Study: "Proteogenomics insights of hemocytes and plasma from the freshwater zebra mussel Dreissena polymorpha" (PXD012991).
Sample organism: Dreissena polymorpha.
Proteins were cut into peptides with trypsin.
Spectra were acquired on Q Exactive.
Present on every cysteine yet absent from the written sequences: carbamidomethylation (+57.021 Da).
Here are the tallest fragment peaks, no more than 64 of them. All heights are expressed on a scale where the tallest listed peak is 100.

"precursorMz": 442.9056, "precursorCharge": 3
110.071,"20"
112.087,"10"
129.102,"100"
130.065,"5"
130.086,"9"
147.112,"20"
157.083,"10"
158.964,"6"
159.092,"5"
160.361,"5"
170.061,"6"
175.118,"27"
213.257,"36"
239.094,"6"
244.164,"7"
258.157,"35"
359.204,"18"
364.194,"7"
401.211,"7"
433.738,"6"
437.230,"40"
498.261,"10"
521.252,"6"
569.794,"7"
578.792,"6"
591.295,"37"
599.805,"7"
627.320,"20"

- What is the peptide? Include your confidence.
  KWERPDRPSR (99%)

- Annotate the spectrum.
  R-NH3 immonium 112.087 | W immonium 159.092 | y1+ 175.118 | y4++ 258.157 | y3+ 359.204 | y6++ 364.194 | y7-NH3++ 433.738 | parent-NH3+++ 437.230 | y8-NH3++ 498.261 | y9-NH3++ 591.295 | y9++ 599.805

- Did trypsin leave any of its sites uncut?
  1 (after K1).

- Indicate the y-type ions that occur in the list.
  y1, y3, y4, y6 and y9.

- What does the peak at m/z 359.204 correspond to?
  It is y3+ at m/z 359.204: the last 3 residues (PSR), charge 1+.

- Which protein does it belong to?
  Cystathionine beta-synthase (DPMN_058196, A0A9D4C1J5), residues 19 to 28.